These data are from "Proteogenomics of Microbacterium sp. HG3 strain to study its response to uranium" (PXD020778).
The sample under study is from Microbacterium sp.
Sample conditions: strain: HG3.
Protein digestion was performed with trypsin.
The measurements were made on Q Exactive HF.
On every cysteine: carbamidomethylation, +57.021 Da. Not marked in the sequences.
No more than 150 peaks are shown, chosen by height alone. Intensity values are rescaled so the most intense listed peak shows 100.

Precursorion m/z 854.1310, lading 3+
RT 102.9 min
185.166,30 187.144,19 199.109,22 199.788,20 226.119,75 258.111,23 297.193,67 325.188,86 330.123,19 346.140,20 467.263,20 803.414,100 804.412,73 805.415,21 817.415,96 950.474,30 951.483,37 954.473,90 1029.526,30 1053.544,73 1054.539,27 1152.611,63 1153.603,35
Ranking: {"AAPAGVLSSLAEELVVVHGQSEQLR": "tentative"}
Observed mass: 2559.371 Da
Peak labels: 226.12 = PAG internal, 258.11 = EQ internal, 325.19 = PAGV internal, 467.26 = b6, 803.41 = y14-NH3(2+), 817.42 = y7, 954.47 = y8, 1053.54 = y9, 1054.54 = y9 iso1, 1152.61 = y10